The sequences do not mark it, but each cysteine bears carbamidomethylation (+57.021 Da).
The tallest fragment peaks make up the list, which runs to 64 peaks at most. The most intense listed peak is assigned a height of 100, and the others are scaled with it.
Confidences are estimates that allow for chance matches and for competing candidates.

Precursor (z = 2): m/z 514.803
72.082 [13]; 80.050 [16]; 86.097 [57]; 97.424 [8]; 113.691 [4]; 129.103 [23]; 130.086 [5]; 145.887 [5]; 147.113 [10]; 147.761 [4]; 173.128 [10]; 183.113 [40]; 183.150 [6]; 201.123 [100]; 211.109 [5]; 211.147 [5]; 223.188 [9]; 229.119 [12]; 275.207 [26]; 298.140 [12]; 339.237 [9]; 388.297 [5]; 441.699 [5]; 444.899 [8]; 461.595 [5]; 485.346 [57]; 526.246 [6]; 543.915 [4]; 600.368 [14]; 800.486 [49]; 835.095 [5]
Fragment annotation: 201.123 [a2], 485.346 [y4], 86.097 [imm L/I], 800.486 [y7], 275.207 [y2], 129.103 [y1-H2O], 600.368 [y5], 72.082 [imm V], 298.140 [b3-H2O], 229.119 [b2], 147.113 [y1], 339.237 [int PIK], 526.246 [b5-H2O], 211.109 [b2-H2O], 130.086 [y1-NH3], 388.297 [y3]
Candidate sequences:
1. EVSLDPIKK [very strong]
Calculated monoisotopic mass: 1027.5914 Da; Share of listed intensity explained: 75%; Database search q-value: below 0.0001; Source protein: Ketol-acid reductoisomerase (NADP(+)) (ilvC, A0A060HPS6); Location: 10-18; Taxon: Nitrososphaera viennensis; Residues the ladder does not order: E1-V2, S3-L4

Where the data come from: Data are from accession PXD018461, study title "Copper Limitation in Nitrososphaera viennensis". The sample comes from Nitrososphaera viennensis EN76. The sample: strain: EN76; material: cells; treatment: copper limitation (TETA chelator); time: 13 days; extract: TRIzol protein extract. Digestion was done with trypsin. Mass spectrometer: Q Exactive Plus. Where isotope peaks gave a fragment's charge, it was converted to its singly charged m/z.